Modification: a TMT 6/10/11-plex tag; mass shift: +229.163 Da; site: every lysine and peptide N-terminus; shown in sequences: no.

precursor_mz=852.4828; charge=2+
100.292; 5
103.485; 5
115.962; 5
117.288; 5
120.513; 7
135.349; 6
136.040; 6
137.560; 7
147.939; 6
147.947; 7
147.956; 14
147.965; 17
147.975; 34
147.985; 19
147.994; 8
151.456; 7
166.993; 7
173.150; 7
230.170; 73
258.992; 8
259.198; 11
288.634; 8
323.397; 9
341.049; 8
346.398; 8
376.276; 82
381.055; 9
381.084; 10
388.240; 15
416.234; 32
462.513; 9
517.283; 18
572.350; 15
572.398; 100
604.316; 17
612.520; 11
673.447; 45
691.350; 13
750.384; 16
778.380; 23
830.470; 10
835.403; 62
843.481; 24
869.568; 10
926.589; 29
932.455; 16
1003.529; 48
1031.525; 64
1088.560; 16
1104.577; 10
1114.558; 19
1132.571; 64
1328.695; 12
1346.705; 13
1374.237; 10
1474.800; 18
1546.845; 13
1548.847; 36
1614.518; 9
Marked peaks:
  376.28 y(1)
  572.40 y(3)
  673.45 y(4)
  869.57 y(6)
  926.59 y(7)
  416.23 b(2)
  517.28 b(3)
  604.32 b(4)
  691.35 b(5)
  778.38 b(6)
  835.40 b(7)
  932.46 b(8)
  1031.53 b(9)
  1132.57 b(10)
  1328.70 b(12)
  1114.56 b(10)-H2O
  259.20 a(1)
  388.24 a(2)
  750.38 a(6)
  1003.53 a(9)
  1104.58 a(10)
  843.48 prec-H2O 2+
  230.17 intact tag
ID: GETSSSGPVTPVK 99%
Formula: C68[13C]8H128N16[15N]2O25; Precursor error: +0.2 ppm; Intensity explained: 67%; Backbone bonds with an ion: 10 of 12; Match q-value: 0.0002; Measured neutral mass: 1702.951 Da; Residues the ladder does not order: G1-E2, P11-V12

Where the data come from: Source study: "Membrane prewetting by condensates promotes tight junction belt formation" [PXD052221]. The biological source of the sample is Canis lupus familiaris. Recorded for this sample: strain: MDCK-II. The proteins were cleaved with trypsin. Spectra were acquired on Orbitrap Fusion Lumos.